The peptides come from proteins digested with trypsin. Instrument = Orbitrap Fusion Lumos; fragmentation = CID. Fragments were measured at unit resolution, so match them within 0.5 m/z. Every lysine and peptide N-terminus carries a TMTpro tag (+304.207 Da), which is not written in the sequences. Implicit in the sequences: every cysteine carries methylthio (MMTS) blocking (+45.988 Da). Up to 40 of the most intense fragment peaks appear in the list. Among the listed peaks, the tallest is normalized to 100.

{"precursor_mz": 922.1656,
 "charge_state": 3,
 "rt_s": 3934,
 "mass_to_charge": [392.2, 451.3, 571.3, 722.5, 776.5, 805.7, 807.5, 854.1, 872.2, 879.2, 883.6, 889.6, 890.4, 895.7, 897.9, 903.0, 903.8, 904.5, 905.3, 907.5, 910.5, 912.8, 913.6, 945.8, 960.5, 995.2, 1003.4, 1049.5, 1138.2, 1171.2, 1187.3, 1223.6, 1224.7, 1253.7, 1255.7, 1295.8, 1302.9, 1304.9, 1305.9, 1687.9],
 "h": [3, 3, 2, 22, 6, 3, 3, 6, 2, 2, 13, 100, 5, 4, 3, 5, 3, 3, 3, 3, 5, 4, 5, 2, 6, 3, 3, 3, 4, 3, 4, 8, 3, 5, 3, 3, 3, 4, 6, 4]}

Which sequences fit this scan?
SPSLSPSPPS(ph)PLEKTPLGER
Confidence: high, 95%

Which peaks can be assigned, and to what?
- 571.3: y5
- 722.5: y10 2+
- 903.0: y13 2+
- 995.2: y15 2+
- 1187.3: y19 2+
- 392.2: b1
- 776.5: b5
- 960.5: b7
- 1295.8: b19 2+
- 854.1: y13-H3PO4 2+
- 1138.2: y19-H3PO4 2+
- 1223.6: b10-H3PO4
- 889.6: precursor-H3PO4 3+
- 1224.7: b10-H3PO4 M+1

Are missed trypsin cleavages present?
The chain stayed uncut after K14, which makes 1.

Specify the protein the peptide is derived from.
Microtubule-associated protein 1B (MAP1B, P46821), residues 1256 to 1275.

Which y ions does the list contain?
y5, y10, y13, y15 and y19.